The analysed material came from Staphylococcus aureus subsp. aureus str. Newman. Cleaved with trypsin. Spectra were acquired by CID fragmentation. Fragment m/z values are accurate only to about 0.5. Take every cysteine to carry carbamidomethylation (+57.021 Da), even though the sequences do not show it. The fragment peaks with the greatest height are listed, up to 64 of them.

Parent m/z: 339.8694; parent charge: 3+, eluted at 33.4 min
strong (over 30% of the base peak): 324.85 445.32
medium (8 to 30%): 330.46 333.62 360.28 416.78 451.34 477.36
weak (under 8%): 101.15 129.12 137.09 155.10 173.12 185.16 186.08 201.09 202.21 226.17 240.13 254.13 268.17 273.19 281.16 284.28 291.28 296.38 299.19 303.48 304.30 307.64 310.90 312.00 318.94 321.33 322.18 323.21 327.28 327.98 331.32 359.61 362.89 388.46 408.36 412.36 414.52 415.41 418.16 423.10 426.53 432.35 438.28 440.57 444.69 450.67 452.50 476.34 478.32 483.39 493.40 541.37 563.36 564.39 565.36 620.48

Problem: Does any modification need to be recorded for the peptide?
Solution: Yes, the following: a heavy SILAC label on K4 and a heavy SILAC label on R10.

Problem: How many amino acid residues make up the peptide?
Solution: A total of 10 residues.

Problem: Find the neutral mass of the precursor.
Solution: Neutral mass = 3 × (m/z − 1.00728) = 1016.586 Da.

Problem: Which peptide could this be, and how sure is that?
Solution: IGIK[Label:13C(6)15N(2)]GGNANR[Label:13C(6)15N(4)] [90%]

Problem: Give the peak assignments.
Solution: 185.16 -> y1; 284.28 -> b3; 324.85 -> b7++; 360.28 -> b8++; 477.36 -> b5; 478.32 -> b5 13C; 541.37 -> y5

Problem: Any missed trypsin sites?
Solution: No, none.

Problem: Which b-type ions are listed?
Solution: b3, b5, b7 and b8.

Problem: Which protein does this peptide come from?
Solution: Peptidase S74 domain-containing protein (HH313_001460, A0ABD7A112), residues 871 to 880 (not unique: other genes encoding it, 4).

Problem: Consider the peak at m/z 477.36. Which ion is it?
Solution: Peak m/z 477.36 -> b5: the first 5 residues (IGIKG), charge 1+.